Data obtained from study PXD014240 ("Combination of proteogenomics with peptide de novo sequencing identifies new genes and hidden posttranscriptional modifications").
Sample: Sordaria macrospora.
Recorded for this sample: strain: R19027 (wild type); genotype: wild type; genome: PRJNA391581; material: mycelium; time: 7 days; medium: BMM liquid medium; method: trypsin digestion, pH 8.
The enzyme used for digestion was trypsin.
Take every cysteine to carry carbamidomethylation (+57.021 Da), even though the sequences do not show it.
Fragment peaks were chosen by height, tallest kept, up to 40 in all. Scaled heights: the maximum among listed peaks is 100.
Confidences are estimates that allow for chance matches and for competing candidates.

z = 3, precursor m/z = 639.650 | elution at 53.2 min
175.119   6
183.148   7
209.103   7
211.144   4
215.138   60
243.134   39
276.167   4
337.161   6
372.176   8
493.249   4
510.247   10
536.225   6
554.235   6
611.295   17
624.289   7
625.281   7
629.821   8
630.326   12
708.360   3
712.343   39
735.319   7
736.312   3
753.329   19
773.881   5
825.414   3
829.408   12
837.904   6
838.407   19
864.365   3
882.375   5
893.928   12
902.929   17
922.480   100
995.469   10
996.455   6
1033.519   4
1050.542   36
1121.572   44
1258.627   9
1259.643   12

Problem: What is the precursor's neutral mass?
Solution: Take the m/z, subtract 1.00728, multiply what remains by 3, and you get 1915.928 Da.

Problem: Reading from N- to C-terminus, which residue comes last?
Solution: R, that is, arginine.

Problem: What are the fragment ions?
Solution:
ion	m/z
y1+	175.119
y4+	510.247
y5+	611.295
y6+	712.343
y8+	922.480
y9+	1050.542
y10+	1121.572
y11+	1258.627
y11++	629.821
y15++	837.904
b2+	243.134
b3+	372.176
b9+	995.469
y9-NH3+	1033.519
a2+	215.138
internal PL-CO	183.148
internal HA	209.103
internal PL	211.144
internal HAQ	337.161

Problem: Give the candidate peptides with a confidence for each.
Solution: LEEMGVHAQPLTTGMFR - confident, 99%

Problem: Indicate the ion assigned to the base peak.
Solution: What appears at m/z 922.480 is y8+, namely the last 8 residues (PLTTGMFR), charge 1+.

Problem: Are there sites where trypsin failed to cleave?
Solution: Zero.

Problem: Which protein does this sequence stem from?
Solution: N-acetyltransferase domain-containing protein (SMACR_01258, A0A8S8ZUM6), residues 165 to 181.

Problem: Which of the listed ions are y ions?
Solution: y1, y4, y5, y6, y8, y9, y10, y11 and y15.